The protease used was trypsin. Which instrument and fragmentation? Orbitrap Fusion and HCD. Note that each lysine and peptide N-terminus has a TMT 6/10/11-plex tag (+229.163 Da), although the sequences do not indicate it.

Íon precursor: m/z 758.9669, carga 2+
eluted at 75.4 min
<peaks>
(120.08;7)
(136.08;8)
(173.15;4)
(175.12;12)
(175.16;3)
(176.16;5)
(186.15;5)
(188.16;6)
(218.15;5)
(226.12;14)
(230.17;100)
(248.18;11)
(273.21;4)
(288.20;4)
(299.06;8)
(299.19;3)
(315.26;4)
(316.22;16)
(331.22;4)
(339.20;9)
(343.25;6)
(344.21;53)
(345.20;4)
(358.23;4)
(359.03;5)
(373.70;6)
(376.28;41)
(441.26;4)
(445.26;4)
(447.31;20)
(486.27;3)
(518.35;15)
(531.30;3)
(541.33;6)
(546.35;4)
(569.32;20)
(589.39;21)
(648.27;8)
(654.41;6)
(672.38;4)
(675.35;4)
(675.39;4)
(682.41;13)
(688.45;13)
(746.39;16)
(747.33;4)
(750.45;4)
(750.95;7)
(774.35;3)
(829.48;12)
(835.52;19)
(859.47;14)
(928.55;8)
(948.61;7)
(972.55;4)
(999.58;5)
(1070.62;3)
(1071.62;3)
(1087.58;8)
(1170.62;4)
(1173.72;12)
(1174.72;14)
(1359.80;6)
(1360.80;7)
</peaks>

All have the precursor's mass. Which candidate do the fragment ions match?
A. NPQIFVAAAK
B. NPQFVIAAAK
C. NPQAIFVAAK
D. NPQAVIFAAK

Choice A (NPQIFVAAAK). Matched b and y fragment ions: 16 for A, 12 for B, 10 for C and 10 for D.

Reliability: almost certain, 99%
Peaks accounted for: 120.08 imm. F | 226.12 internal PQ | 230.17 tag ion | 316.22 a1 | 339.20 internal PQI | 344.21 b1 | 376.28 y1 | 441.26 b2 | 447.31 y2 | 486.27 internal PQIF | 518.35 y3 | 541.33 a3 | 569.32 b3 | 589.39 y4 | 654.41 a4 | 682.41 b4 | 688.45 y5 | 750.45 parent-NH3(2+) | 750.95 parent-NH3(2+) 13C | 829.48 b5 | 835.52 y6 | 928.55 b6 | 948.61 y7 | 999.58 b7 | 1070.62 b8 | 1071.62 b8 13C | 1173.72 y9 | 1174.72 y9 13C